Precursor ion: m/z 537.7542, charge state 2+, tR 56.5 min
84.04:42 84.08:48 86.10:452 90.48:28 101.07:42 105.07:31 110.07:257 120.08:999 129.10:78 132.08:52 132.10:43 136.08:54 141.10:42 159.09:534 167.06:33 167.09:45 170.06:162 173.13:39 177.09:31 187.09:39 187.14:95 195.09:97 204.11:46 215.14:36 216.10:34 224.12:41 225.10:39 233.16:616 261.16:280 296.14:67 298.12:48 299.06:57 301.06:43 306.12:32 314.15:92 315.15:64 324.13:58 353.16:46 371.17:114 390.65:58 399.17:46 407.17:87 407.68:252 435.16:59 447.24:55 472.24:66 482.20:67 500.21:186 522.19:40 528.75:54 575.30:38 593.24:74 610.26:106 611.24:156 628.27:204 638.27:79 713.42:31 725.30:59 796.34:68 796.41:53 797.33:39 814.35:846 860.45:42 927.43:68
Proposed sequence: FLWQEGHSA (0.99)
Formula: C50H67N13O14 | Precursor mass error: +0.7 ppm | Intensity explained: 78% | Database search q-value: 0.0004 | Organism: Homo sapiens | Precursor neutral mass: 1073.494 Da | Residues whose order the peaks leave open: S8-A9
Peaks accounted for: imm(E-H2O) at 84.04; imm(L/I) at 86.10; imm(Q) at 101.07; imm(H) at 110.07; imm(F) at 120.08; imm(W) at 159.09; internal GH-CO at 167.09; y2 at 177.09; internal GH at 195.09; internal HS at 225.10; a2 at 233.16; b2 at 261.16; y3-H2O at 296.14; internal EGH-H2O at 306.12; y3 at 314.15; internal WQ at 315.15; internal EGH at 324.13; y4-H2O at 353.16; y4 at 371.17; y7-NH3^2+ at 399.17; y7^2+ at 407.68; b3 at 447.24; y5-H2O at 482.20; y5 at 500.21; p-H2O^2+ at 528.75; b4 at 575.30; y6-H2O at 610.26; y6-NH3 at 611.24; y6 at 628.27; y7-H2O at 796.34; y7-NH3 at 797.33; y7 at 814.35; y8 at 927.43

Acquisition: Material from Homo sapiens was analysed. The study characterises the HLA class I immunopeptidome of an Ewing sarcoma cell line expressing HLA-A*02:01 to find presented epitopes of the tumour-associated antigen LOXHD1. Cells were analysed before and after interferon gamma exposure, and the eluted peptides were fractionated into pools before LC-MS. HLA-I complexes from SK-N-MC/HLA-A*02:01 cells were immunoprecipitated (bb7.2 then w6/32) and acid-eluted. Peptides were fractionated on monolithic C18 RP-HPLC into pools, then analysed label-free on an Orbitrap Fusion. Recorded for this sample: run type: fraction series; strain: SK-N-MC expressing HLA-A*02:01; material: cells; health: Ewing sarcoma; treatment: interferon gamma; dose: 100 IU/mL; time: 24 h; extract: HLA class I peptides (bb7.2 immunoprecipitation); fraction: 10. The samples were not digested with a protease. Spectra were recorded on Orbitrap Fusion using HCD fragmentation.